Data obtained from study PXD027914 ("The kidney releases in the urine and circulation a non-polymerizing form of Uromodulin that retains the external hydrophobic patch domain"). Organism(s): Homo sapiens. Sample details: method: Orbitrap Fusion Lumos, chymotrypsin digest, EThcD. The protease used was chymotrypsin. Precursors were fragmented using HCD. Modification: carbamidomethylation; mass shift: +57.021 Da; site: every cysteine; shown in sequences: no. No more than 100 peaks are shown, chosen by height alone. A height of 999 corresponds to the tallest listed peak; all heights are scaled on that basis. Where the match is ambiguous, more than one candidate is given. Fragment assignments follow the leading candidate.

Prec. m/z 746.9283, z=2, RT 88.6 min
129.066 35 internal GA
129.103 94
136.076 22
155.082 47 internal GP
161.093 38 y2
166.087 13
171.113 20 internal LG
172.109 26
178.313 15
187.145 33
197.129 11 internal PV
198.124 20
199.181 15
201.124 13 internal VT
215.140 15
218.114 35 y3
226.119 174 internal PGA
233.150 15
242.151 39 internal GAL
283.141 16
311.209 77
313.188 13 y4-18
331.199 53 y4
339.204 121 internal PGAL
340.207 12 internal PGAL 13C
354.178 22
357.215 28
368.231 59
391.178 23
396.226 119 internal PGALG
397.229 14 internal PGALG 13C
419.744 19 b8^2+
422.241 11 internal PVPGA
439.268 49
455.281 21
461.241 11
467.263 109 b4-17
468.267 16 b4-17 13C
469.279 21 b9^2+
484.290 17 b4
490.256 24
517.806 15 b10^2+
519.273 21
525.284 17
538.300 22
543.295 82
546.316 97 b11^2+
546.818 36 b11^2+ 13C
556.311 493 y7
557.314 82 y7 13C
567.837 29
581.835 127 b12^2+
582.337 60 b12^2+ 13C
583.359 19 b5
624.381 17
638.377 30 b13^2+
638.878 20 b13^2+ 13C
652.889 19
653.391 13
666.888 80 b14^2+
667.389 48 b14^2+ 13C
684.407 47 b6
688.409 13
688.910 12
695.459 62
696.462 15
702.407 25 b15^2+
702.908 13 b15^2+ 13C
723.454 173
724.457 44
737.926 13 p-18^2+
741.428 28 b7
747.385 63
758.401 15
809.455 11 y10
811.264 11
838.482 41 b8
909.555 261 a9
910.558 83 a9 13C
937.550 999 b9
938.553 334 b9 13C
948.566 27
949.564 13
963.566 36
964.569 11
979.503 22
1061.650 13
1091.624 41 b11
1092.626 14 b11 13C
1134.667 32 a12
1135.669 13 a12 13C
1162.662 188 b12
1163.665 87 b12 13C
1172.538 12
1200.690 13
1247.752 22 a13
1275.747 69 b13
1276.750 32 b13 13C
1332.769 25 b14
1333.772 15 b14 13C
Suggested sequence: VDIRVTGPVPGALGAA (99%)
Modifications: none
Precursor mass error: +0.7 ppm
Explained intensity: 76%
Bonds covered: 12 of 15
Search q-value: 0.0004
From protein: Multimerin-2 (MMRN2, Q9H8L6)
Protein positions: 803-818
Taxon: Homo sapiens
Observed mass: 1491.842 Da
Residues whose order the peaks leave open: V1-R4